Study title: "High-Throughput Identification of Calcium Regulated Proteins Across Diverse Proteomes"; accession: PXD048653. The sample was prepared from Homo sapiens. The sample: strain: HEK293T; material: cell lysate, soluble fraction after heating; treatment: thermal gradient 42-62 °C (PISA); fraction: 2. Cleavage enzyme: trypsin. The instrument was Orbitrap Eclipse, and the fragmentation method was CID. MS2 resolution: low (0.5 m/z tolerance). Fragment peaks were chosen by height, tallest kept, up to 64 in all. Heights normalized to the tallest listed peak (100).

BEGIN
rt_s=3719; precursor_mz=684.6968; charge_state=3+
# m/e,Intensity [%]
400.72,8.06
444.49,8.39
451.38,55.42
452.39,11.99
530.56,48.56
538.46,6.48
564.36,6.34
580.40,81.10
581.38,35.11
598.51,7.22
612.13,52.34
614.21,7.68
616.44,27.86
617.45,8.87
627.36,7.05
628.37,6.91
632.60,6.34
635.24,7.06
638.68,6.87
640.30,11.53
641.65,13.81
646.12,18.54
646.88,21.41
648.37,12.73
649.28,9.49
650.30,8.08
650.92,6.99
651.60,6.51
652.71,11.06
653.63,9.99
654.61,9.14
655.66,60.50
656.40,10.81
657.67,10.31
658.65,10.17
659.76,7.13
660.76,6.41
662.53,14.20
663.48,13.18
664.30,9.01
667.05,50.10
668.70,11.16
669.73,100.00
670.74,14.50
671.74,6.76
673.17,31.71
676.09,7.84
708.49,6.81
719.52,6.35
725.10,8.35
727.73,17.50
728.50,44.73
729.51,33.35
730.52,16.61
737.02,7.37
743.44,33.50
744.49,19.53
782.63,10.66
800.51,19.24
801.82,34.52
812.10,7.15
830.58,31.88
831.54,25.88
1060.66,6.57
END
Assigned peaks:
b6^2 444.49
y1 451.38
y1 13C 452.39
b8^2 530.56
y2 580.40
y2 13C 581.38
b9^2 612.13
b3 616.44
b3 13C 617.45
b10^2 655.66
y9^2 662.53
b11^2 737.02
y3 743.44
y3 13C 744.49
b5 800.51
b12^2 801.82
y4 830.58
Proposed sequence: [TMTpro]-DPVIASDGYSYEK[TMTpro]
Estimated confidence: 0.99
Mods: a TMTpro tag on the N-terminus and a TMTpro tag on K13
Calculated monoisotopic mass: 2051.0708 Da
Precursor mass error: -1.1 ppm
Intensity explained: 45%
Bond coverage: 9 of 12
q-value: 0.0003
Protein match: WD repeat, SAM and U-box domain-containing protein 1 (WDSUB1, Q8N9V3)
Protein positions: 419-431